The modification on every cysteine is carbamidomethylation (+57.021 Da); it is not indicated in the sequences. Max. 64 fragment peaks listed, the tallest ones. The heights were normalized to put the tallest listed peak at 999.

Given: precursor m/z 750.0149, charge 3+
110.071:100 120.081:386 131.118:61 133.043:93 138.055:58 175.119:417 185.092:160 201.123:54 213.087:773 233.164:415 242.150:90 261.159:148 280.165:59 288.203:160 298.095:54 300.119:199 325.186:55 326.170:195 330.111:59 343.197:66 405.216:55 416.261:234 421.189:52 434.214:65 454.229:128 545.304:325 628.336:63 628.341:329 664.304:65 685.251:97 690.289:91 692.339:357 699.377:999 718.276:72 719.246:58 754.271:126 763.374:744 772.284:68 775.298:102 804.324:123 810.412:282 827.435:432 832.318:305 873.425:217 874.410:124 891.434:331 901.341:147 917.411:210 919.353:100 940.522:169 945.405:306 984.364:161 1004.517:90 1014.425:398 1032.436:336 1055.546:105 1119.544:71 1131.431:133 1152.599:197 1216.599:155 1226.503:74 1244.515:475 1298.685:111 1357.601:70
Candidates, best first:
#1 IFCCHGGLSPDLQAM[+15.9949]EQIR [near certain]
Mods: oxidation on M15
Chemical formula: C94H150N28O30S3
Theoretical neutral mass: 2247.0235 Da
Precursor error: -0.3 ppm
Bonds covered: 16 of 18
From protein: Serine/threonine-protein phosphatase (LOC118274918, A0A9R0DCY4)
Location: 171-189
Stretches of unproven order: I1-F2, C4-H5
Peak assignments: H immonium (110.071), F immonium (120.081), C(cam) immonium (133.043), y_1 (175.119), SP internal (185.092), LS internal (201.123), PD internal (213.087), a_2 (233.164), LQ internal (242.150), b_2 (261.159), y_2 (288.203), CH internal (298.095), SPD internal (300.119), PDL internal (326.170), y_3 (416.261), b_3 (421.189), PDLQ internal (454.229), y_4 (545.304), y_5-CH4SO (628.341), a_5 (690.289), y_5 (692.339), y_6-CH4SO (699.377), b_5 (718.276), y_6 (763.374), b_6 (775.298), a_7 (804.324), y_7-CH4SO (827.435), b_7 (832.318), y_7-H2O (873.425), y_7-NH3 (874.410), y_7 (891.434), a_8 (917.411), y_8-CH4SO (940.522), b_8 (945.405), y_8 (1004.517), b_9-H2O (1014.425), b_9 (1032.436), y_9-CH4SO (1055.546), y_9 (1119.544), y_10-CH4SO (1152.599), y_10 (1216.599), b_11-H2O (1226.503), b_11 (1244.515), b_12 (1357.601)

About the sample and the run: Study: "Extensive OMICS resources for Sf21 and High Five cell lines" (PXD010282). The study's record names Spodoptera frugiperda and Trichoplusia ni. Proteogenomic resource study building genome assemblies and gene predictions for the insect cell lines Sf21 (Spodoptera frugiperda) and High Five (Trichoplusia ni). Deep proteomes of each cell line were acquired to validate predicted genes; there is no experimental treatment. Conditions of this sample: strain: Sf21; material: cells; extract: tryptic peptides, high pH reversed-phase prefractionated; method: MaxQuant Andromeda peak list, HCD FTMS. Digestion: trypsin. Fragment m/z values are singly charged equivalents where a charge could be assigned, and as recorded otherwise.